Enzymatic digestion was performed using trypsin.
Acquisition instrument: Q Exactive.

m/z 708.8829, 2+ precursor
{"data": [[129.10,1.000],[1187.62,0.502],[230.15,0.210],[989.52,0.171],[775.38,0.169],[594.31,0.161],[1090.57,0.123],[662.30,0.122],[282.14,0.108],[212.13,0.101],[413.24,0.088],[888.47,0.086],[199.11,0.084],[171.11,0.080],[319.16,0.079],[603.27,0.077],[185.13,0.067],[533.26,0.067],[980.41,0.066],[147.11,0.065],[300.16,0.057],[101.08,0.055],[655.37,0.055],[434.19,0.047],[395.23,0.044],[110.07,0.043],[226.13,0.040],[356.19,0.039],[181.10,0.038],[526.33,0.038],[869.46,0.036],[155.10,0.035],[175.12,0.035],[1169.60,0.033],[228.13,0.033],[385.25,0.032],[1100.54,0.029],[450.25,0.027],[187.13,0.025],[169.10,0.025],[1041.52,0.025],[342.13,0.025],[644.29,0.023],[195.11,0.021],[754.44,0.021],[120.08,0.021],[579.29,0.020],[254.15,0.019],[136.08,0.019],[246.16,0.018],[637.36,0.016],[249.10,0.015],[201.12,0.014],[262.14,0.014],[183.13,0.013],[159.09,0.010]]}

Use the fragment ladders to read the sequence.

Precursor (2+) at m/z 708.8829: neutral mass 1415.751 Da.

y ladder, read from the C-terminal end, beginning with water plus a proton (19.018):
y1 147.11: +128.09 = K
y2 262.14: +115.03 = D
y3 319.16: +57.02 = G
y4 434.19: +115.03 = D
y5 533.26: +99.07 = V
y6 662.30: +129.04 = E
y7 775.38: +113.08 = L/I
y8 888.47: +113.09 = L/I
y9 989.52: +101.05 = T
y10 1090.57: +101.05 = T
y11 1187.62: +97.05 = P
Difference between MH+ and the last y ion: 229.14 = possibly K + T (order not shown)

Result: [gap 229.14]PTTLLEVDGDK, incomplete where a mass is shown. I and L are not distinguished.

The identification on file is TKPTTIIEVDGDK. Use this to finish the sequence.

TK accounts for the 229.14 gap (calc. 229.143).
Total: 1415.751 Da calculated, 1415.751 Da from the precursor.

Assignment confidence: 99%
Peak labels: 147.11 = y1+ | 262.14 = y2+ | 319.16 = y3+ | 434.19 = y4+ | 533.26 = y5+ | 662.30 = y6+ | 775.38 = y7+ | 888.47 = y8+ | 989.52 = y9+ | 1090.57 = y10+ | 1187.62 = y11+ | 594.31 = y11++ | 129.10 = y1-H2O+ | 644.29 = y6-H2O+ | 1169.60 = y11-H2O+ | 282.14 = internal PTT-H2O | 300.16 = internal PTT | 526.33 = internal PTTII | 655.37 = internal PTTIIE